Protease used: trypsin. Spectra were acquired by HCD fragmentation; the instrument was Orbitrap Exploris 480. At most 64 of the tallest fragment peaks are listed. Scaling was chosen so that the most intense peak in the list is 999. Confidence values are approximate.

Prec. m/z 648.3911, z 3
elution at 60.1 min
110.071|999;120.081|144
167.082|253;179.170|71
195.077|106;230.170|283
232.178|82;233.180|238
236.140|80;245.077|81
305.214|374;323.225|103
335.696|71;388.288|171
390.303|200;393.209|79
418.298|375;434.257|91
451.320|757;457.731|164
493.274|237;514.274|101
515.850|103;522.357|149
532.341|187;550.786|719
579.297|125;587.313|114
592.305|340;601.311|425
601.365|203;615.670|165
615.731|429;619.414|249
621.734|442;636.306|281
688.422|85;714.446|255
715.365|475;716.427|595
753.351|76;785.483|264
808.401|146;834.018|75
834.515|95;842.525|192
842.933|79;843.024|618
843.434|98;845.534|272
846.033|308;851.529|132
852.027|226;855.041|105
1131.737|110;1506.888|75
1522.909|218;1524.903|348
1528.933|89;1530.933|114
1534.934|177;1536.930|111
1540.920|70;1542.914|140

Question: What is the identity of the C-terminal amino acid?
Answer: Lysine, K.

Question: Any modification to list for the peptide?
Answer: Yes. Modification(s): a TMTpro tag on the N-terminus, phosphorylation on S3, a TMTpro tag on K7 and a TMTpro tag on K8.

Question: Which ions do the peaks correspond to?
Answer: 120.081 immonium F, 305.214 tag ion, 390.303 a_1, 418.298 b_1, 451.320 y_1, 515.850 y_3^2, 532.341 b_2, 601.365 b_3-H3PO4, 615.731 p-H3PO4^3, 714.446 b_4-H3PO4, 1131.737 y_4

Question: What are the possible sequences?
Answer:
1. (tmtpro)-INS(ph)LTFK(tmtpro)K(tmtpro) (prob. 0.99)

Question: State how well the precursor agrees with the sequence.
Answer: We calculate m/z 648.3898, so the error is +2.1 ppm.

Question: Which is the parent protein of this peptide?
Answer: Dedicator of cytokinesis protein 6 (DOCK6, Q96HP0), residues 1306 to 1313.

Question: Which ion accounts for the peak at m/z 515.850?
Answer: The annotation at m/z 515.850 is y_3^2, which stands for the last 3 residues (FKK), charge 2+.